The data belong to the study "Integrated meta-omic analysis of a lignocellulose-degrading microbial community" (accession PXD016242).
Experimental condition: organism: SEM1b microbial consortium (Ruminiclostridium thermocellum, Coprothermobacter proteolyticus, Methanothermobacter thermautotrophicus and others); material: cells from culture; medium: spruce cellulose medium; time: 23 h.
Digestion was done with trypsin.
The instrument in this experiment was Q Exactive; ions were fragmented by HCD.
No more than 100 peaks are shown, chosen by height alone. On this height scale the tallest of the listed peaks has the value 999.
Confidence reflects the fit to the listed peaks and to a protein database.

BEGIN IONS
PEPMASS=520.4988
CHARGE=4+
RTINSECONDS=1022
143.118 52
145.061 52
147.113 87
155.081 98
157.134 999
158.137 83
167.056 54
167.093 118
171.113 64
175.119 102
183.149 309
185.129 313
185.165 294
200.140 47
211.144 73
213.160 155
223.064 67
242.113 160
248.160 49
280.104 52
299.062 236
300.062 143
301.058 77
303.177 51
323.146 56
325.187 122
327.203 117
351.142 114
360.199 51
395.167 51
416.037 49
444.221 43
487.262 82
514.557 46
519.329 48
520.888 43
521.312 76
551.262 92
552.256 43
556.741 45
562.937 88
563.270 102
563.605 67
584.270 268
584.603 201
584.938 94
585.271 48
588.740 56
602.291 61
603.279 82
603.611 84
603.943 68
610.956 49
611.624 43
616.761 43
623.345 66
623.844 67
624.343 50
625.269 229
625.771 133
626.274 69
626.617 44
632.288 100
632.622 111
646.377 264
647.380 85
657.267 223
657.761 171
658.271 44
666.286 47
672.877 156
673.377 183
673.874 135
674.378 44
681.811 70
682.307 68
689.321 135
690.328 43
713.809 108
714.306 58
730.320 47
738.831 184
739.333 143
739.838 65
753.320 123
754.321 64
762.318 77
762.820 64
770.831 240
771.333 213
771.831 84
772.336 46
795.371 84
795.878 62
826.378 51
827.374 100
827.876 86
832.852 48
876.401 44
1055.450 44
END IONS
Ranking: {"ALSGPINIHNDH[+57.0215]SDTM[+15.9949]GAR": 0.50, "ALSGPINIH[+57.0215]NDHSDTM[+15.9949]GAR": 0.20, "ALSGPINIHND[+57.0215]HSDTM[+15.9949]GAR": 0.10}
Localization is not certain.
Measured neutral mass: 2077.966 Da
Peaks accounted for, taking the likeliest candidate: 157.134 is a2 | 158.137 is a2 isotope | 175.119 is y1 | 185.129 is b2 | 242.113 is int(SGP) | 303.177 is y3 | 325.187 is int(PIN) | 487.262 is y5-CH4SO | 551.262 is y5 | 556.741 is y10-CH4SO 2+ | 584.270 is y15 3+ | 584.603 is y15 3+ isotope | 584.938 is y15 3+ 2nd isotope | 585.271 is y15 3+ 3rd isotope | 588.740 is y10 2+ | 602.291 is y6-CH4SO | 603.279 is y16 3+ | 603.611 is y16 3+ isotope | 603.943 is y16 3+ 2nd isotope | 625.269 is y11-CH4SO 2+ | 625.771 is y11-CH4SO 2+ isotope | 626.274 is y11-CH4SO 2+ 2nd isotope | 632.288 is y17 3+ | 632.622 is y17 3+ isotope | 657.267 is y11 2+ | 666.286 is y6 | 681.811 is y12-CH4SO 2+ | 682.307 is y12-CH4SO 2+ isotope | 689.321 is y7-CH4SO | 690.328 is y7-CH4SO isotope | 713.809 is y12 2+ | 714.306 is y12 2+ isotope | 738.831 is y13-CH4SO 2+ | 739.333 is y13-CH4SO 2+ isotope | 739.838 is y13-CH4SO 2+ 2nd isotope | 753.320 is y7 | 754.321 is y7 isotope | 762.318 is y13-NH3 2+ | 762.820 is y13-NH3 2+ isotope | 770.831 is y13 2+ | 771.333 is y13 2+ isotope | 771.831 is y13 2+ 2nd isotope | 772.336 is y13 2+ 3rd isotope | 795.371 is y14-CH4SO 2+ | 795.878 is y14-CH4SO 2+ isotope | 827.374 is y14 2+ | 827.876 is y14 2+ isotope